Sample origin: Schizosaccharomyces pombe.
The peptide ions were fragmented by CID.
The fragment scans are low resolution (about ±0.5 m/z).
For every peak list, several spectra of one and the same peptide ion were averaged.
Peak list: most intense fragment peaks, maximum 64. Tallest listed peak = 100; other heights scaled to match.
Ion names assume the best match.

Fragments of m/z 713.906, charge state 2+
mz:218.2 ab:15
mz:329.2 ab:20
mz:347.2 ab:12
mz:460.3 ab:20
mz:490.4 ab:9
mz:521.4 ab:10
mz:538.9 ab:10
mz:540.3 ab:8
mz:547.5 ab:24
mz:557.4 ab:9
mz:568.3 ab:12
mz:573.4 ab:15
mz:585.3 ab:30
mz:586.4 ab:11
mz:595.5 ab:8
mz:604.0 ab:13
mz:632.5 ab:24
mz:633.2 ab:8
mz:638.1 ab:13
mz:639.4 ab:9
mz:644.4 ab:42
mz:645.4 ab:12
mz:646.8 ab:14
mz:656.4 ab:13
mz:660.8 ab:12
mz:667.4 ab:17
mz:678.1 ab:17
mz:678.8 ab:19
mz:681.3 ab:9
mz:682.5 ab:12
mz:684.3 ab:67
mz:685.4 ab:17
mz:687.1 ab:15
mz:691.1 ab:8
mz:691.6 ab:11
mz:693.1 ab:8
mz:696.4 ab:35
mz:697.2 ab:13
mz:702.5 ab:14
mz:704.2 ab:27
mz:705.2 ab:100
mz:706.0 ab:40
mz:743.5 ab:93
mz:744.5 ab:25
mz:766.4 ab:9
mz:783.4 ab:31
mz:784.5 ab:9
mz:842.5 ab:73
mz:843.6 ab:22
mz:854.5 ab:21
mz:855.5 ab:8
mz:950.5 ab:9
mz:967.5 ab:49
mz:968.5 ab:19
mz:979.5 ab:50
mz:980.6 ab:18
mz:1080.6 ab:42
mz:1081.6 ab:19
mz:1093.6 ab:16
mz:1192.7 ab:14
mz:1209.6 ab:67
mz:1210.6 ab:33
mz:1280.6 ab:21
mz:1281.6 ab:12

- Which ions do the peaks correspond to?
  218.2 y2, 329.2 y3-H2O, 347.2 y3, 460.3 y4, 490.4 y9^2, 547.5 y10^2, 568.3 b5-NH3, 573.4 y5, 585.3 b5, 586.4 b5 13C, 604.0 y11^2, 632.5 y12^2, 644.4 y6, 645.4 y6 13C, 667.4 b6-NH3, 684.3 b6, 685.4 b6 13C, 705.2 precursor-H2O^2, 743.5 y7, 744.5 y7 13C, 766.4 b7-NH3, 783.4 b7, 784.5 b7 13C, 842.5 y8, 843.6 y8 13C, 854.5 b8, 855.5 b8 13C, 950.5 b9-NH3, 967.5 b9, 968.5 b9 13C, 979.5 y9, 980.6 y9 13C, 1080.6 b10, 1081.6 b10 13C, 1093.6 y10, 1192.7 b11-NH3, 1209.6 b11, 1210.6 b11 13C, 1280.6 b12, 1281.6 b12 13C

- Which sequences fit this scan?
  YGLNHVVALIEAK
Assignment confidence: secure